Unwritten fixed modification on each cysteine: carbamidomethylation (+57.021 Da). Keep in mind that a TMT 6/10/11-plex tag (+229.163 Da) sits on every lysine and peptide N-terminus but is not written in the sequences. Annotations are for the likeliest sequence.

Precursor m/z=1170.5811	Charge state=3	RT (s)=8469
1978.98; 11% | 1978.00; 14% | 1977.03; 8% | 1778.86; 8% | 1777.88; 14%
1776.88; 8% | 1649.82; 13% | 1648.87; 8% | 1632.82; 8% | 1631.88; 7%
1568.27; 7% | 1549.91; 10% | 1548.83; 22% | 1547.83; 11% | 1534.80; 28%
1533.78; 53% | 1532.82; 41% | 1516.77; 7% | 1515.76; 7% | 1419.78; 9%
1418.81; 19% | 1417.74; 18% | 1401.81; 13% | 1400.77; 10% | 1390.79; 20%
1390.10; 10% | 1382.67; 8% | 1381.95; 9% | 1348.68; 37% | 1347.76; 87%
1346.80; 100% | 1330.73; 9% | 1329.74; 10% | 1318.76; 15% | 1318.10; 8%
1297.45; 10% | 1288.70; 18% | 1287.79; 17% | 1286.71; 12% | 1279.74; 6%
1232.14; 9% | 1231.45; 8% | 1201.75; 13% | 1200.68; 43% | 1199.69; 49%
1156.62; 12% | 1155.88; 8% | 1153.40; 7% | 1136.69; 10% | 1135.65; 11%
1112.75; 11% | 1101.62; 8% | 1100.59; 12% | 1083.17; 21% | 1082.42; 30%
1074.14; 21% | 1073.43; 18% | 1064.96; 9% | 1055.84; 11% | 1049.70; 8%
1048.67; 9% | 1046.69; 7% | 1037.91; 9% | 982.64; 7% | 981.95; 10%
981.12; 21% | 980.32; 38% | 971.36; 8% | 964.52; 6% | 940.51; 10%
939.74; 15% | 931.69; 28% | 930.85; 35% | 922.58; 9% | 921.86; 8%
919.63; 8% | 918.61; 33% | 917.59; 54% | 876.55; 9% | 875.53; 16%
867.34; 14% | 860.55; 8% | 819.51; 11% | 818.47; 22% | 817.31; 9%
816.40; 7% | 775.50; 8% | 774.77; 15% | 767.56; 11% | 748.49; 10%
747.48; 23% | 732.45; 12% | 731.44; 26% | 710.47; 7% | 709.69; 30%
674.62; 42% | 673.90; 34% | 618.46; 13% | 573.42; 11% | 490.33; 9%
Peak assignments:
490.33 y2
618.46 y3
747.48 y4
860.55 y5
917.59 y6
1048.67 y7
1135.65 y8
1347.76 y10
674.62 y10++
1418.81 y11
1533.78 y12
767.56 y12++
1632.82 y13
867.34 y14++
1055.84 y17++
1112.75 y18++
1318.10 y22++
1346.80 y23++
1390.10 y24++
573.42 b3
731.44 b5
818.47 b6
875.53 b7
1100.59 b9
1199.69 b10
1286.71 b11
1400.77 b12
1547.83 b13
1648.87 b14
1776.88 b15
939.74 b16++
1977.03 b17
1082.42 b19++
1297.45 b23++
1329.74 y10-H2O
1515.76 y12-H2O
1631.88 b14-NH3
980.32 b17-H2O++
732.45 b5 isotope
748.49 y4 isotope
819.51 b6 isotope
876.55 b7 isotope
918.61 y6 isotope
1101.62 b9 isotope
1136.69 y8 isotope
1200.68 b10 isotope
1348.68 y10 isotope
1419.78 y11 isotope
1534.80 y12 isotope
Match: DLDSASGPQVSNFTQTVDAPN[Deamidated]SMGLEQNK (0.75); DLDSASGPQVSN[Deamidated]FTQTVDAPNSMGLEQNK (0.10)
These differ only in where the modification sits.
Organism: Homo sapiens; Observed mass: 3508.721 Da

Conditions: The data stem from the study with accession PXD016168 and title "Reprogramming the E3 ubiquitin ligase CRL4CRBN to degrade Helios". The sample originates from Homo sapiens. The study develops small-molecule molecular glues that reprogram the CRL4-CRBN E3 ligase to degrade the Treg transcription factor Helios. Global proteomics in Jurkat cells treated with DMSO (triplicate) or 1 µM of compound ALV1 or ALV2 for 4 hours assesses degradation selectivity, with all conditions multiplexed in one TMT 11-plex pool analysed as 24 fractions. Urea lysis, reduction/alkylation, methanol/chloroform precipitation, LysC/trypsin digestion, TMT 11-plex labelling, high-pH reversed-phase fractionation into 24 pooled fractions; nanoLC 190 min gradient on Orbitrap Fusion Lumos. Experimental condition: run type: fraction series; strain: Jurkat; material: cells; health: T-cell acute lymphoblastic leukemia cell line; time: 4 hours; tmt channels: vehicle (DMSO) x3, ALV1 1 µM, ALV2 1 µM; fraction: 9. Peptides were produced with trypsin as the protease. Note that the data were acquired on Orbitrap Fusion Lumos with CID fragmentation. Expect fragment mass errors of up to 0.5 m/z.